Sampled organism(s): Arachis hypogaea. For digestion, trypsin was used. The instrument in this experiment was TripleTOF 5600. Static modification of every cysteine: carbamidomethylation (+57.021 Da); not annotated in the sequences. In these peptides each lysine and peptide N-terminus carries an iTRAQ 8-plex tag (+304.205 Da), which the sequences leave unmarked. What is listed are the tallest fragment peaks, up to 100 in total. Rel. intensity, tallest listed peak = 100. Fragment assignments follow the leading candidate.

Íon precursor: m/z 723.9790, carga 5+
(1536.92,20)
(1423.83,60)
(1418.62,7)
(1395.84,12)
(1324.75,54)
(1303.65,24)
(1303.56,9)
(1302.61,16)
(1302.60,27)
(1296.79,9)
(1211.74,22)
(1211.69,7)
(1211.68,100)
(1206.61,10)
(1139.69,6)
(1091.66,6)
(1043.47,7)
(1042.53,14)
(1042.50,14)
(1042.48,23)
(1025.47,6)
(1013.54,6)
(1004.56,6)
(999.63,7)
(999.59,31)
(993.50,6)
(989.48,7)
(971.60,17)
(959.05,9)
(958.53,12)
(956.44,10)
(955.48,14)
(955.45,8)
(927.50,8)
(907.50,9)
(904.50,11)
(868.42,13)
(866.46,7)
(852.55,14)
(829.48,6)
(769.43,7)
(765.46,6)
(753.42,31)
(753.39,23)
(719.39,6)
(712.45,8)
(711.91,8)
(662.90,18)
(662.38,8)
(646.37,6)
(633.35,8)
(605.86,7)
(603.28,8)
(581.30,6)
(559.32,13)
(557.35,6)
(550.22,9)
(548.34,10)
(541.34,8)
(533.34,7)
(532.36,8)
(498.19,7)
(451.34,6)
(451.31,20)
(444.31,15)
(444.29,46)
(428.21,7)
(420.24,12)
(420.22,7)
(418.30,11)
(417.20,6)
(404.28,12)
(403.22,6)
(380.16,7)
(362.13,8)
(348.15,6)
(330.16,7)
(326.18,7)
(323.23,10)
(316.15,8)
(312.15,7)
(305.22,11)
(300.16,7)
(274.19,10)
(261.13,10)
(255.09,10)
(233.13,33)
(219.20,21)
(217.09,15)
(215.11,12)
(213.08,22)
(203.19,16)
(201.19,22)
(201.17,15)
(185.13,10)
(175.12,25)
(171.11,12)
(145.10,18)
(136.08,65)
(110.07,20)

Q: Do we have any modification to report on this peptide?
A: Modifications to report: none.

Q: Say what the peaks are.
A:
imm. H 110.07
imm. Y 136.08
y1 175.12
y2 274.19
internal PYS 348.15
b1 420.24
y4 444.29
y5 559.32
y11++ 603.28
b6++ 662.90
y7 753.39
b2 852.55
y8 868.42
y9 955.45
b11++ 958.53
a3 971.60
b3 999.63
y10-NH3 1025.47
y10 1042.50
b5 1211.69
y12 1302.61
b6 1324.75
a7 1395.84
b7 1423.83
b8 1536.92

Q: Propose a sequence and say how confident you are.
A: DKFPDLVIYTDVALDPYSSDGHDGIVR
Estimated confidence: 99%